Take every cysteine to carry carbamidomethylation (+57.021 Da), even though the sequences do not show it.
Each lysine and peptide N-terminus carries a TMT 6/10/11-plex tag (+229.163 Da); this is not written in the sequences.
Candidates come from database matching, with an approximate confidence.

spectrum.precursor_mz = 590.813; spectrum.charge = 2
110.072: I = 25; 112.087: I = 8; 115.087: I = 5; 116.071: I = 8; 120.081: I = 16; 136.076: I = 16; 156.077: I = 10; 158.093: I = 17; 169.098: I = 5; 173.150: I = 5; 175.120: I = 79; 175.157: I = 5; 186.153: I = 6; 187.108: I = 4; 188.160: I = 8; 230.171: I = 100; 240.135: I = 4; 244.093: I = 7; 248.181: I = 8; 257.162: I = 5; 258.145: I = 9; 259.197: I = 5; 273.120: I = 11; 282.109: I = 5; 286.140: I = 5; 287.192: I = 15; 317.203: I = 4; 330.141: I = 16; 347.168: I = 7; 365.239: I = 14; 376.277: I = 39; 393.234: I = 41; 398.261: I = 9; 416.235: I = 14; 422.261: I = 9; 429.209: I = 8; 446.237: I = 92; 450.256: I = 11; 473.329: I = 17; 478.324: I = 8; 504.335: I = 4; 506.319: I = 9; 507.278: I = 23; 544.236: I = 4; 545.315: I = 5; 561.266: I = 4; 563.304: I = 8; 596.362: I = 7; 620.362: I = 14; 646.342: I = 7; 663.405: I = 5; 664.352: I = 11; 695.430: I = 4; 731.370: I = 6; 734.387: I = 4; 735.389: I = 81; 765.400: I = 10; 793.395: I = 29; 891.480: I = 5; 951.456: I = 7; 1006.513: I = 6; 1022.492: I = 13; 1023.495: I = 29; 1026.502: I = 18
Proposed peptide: GYGLDVGN[Deamidated]R
Estimated probability: 99%
Alternative assignments: none
Molecular formula: C48[13C]4H82N13[15N]O17
Share of listed intensity explained: 55%
Bonds covered: 8 of 8
Protein: Alpha-N-acetylgalactosaminide alpha-2,6-sialyltransferase 5 (St6galnac5, Q9QYJ1)
Protein positions: 130-138
Measured neutral mass: 1179.611 Da
Order not shown by the fragments: none
Peaks accounted for: 175.120 y1; 347.168 y3; 446.237 y4; 561.266 y5; 731.370 y7; 287.192 b1; 450.256 b2; 507.278 b3; 620.362 b4; 735.389 b5; 891.480 b7; 1006.513 b8; 158.093 y1-NH3; 273.120 y2-NH3; 330.141 y3-NH3; 429.209 y4-NH3; 544.236 y5-NH3; 259.197 a1; 422.261 a2; 286.140 int. GLD; 112.087 imm(R-NH3); 136.076 imm(Y); 230.171 intact tag

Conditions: The sample under study is from Mus musculus. Conditions of this sample: strain: C57BL/6J; material: pancreatic islets.